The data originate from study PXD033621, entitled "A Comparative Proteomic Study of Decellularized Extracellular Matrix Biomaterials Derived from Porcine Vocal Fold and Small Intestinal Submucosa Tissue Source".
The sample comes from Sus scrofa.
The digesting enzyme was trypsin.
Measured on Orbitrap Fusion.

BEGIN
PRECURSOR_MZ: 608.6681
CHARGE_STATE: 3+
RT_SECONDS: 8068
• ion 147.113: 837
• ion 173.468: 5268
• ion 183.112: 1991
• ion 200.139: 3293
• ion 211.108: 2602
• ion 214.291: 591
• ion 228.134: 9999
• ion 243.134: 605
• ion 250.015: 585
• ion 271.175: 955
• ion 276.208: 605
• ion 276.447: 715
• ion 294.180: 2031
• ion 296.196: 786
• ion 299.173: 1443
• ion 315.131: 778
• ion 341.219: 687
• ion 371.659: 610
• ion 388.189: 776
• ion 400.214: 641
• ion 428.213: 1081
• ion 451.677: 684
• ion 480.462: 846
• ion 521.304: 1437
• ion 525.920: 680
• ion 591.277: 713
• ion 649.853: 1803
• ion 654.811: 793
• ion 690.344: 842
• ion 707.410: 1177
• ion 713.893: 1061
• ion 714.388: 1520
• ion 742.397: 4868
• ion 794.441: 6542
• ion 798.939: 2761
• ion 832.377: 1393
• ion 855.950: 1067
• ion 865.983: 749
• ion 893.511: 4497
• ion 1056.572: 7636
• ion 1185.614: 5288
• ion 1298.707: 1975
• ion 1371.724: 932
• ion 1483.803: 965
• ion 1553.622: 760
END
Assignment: INIGGALEYVSK[Carboxymethyl]NIFK - likely
Measured neutral mass: 1822.982 Da
Peak annotations:
ion	m/z
y1	147.113
a2	200.139
b2-NH3	211.108
b2	228.134
internal LE	243.134
y2	294.180
internal IGGA	299.173
b3	341.219
y4	521.304
y10²⁺	649.853
y5	707.410
y12²⁺	713.893
y12²⁺+i	714.388
y13²⁺	742.397
y6	794.441
y14²⁺	798.939
y15²⁺	855.950
y7	893.511
y8	1056.572
y9	1185.614
y10	1298.707